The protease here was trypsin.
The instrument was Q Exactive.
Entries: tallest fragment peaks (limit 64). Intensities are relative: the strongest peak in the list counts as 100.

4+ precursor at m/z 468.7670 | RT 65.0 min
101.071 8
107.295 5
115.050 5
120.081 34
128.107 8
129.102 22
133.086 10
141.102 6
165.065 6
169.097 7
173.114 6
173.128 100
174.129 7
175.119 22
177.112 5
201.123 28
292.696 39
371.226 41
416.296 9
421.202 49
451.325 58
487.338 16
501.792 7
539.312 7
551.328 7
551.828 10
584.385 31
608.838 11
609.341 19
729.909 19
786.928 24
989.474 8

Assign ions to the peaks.
y1 +R (175.119), y3 +LK (416.296), y4 +A (487.338), y5 +P (584.385), y5++ (292.696), y8++ +FRD (501.792), y9++ +V (551.328), y10++ +D (608.838), y11++ +K[+114.0429] (729.909), y12++ +N (786.928), b2 +TV (201.123), a2 (173.128), int. PA-CO (141.102), int. PA (169.097), immonium F (120.081), a2 isotope (174.129)

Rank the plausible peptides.
TVVNK[+114.0429]DVFRDPALKR, firm

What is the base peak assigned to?
The ion a2 accounts for m/z 173.128: the first 2 residues (TV), charge 1+, minus CO.

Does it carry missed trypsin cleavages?
The count is 2, after R9 and K14.

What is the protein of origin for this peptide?
Large ribosomal subunit protein eL27 (RPL27, P61353), residues 94 to 108.

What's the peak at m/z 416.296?
Peak m/z 416.296 -> y3: the last 3 residues (LKR), charge 1+.